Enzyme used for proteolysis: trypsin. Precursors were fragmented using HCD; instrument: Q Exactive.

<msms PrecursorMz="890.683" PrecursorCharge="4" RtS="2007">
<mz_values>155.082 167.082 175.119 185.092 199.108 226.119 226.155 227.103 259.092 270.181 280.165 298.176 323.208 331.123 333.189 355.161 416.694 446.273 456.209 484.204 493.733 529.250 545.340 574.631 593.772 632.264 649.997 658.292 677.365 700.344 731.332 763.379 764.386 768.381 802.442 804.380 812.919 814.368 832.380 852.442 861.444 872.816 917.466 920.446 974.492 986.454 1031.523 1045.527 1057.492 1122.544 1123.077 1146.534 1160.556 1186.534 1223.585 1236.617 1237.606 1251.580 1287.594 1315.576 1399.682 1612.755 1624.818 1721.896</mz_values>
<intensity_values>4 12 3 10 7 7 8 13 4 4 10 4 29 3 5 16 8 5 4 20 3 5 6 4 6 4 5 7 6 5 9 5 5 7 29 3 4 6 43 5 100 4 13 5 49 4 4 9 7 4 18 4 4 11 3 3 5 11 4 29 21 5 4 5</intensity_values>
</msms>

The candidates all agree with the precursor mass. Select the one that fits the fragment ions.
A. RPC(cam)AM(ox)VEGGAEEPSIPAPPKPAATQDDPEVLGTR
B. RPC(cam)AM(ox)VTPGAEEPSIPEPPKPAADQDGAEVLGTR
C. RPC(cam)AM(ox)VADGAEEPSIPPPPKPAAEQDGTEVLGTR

Chosen: B (RPC(cam)AM(ox)VTPGAEEPSIPEPPKPAADQDGAEVLGTR). The b and y ion matches total 6 for A, 32 for B and 6 for C.

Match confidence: confident
Explained peaks: int(PG) at 155.082; int(PS-H2O) at 167.082; y1 at 175.119; int(PS) at 185.092; int(TP) at 199.108; int(PGA) at 226.119; int(PK) at 226.155; int(EP) at 227.103; int(EE) at 259.092; int(VLG) at 270.181; int(VTP-H2O) at 280.165; int(VTP) at 298.176; int(PPK) at 323.208; y3 at 333.189; int(PGAE) at 355.161; b7^2 at 416.694; y4 at 446.273; int(PGAEE) at 484.204; b9^2 at 493.733; b10^2 at 529.250; y5 at 545.340; y17^3 at 574.631; b11^2 at 593.772; b5 at 632.264; y19^3 at 649.997; b12^2 at 658.292; y14^2 at 700.344; b6 at 731.332; y15^2 at 764.386; b7-CH4SO at 768.381; y8 at 802.442; a7 at 804.380; y16^2 at 812.919; b7-H2O at 814.368; b7 at 832.380; y17-H2O^2 at 852.442; y17^2 at 861.444; y9 at 917.466; y19^2 at 974.492; b9 at 986.454; y10 at 1045.527; b10 at 1057.492; y22^2 at 1123.077; y11 at 1160.556; b11 at 1186.534; b12-CH4SO at 1251.580; b12 at 1315.576; y14 at 1399.682; b15 at 1612.755; y16 at 1624.818; y17 at 1721.896